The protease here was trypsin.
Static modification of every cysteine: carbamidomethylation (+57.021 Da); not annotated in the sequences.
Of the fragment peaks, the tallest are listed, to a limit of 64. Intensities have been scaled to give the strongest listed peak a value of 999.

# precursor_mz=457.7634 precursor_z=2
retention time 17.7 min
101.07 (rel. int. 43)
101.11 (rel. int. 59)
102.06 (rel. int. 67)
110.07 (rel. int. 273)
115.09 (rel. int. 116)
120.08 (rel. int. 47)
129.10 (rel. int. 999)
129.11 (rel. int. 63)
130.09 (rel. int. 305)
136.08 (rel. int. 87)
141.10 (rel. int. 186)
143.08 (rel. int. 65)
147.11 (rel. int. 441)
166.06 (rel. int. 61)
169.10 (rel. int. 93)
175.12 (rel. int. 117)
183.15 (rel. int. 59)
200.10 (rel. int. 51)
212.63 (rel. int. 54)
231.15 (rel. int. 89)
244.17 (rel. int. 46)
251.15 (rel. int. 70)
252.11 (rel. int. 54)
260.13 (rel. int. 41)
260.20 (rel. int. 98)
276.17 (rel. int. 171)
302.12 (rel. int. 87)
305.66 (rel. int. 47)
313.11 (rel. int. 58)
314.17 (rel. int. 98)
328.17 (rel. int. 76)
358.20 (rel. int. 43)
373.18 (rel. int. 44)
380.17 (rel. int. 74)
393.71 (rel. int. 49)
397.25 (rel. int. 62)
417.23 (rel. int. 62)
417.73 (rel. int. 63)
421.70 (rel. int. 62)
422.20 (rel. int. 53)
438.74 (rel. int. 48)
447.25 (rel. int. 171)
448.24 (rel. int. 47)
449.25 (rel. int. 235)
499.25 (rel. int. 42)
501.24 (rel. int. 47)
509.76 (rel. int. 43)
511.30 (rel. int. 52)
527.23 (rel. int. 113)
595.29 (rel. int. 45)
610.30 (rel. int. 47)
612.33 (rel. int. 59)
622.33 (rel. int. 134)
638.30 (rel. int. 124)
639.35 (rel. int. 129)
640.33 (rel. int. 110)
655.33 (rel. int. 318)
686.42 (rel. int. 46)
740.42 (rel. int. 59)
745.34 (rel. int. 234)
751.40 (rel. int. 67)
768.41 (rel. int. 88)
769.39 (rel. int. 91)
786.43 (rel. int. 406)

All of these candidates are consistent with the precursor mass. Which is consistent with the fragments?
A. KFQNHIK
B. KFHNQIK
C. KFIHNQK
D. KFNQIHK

Candidate A: KFQNHIK.

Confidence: near certain
Fragment matches:
Imm-Q: 101.07
a(1): 101.11
Imm-H: 110.07
Imm-F: 120.08
y(1)-H2O: 129.10
y(1)-NH3: 130.09
y(1): 147.11
internal HI: 251.15
internal NH: 252.11
y(2): 260.20
b(2): 276.17
b(5)++: 328.17
internal QNH: 380.17
y(6)++: 393.71
y(3): 397.25
precursor-NH3++: 449.25
b(4)-NH3: 501.24
y(4): 511.30
internal FQNH: 527.23
y(5)-NH3: 622.33
b(5)-NH3: 638.30
y(5): 639.35
b(5): 655.33
a(6): 740.42
b(6): 768.41
y(6)-NH3: 769.39
y(6): 786.43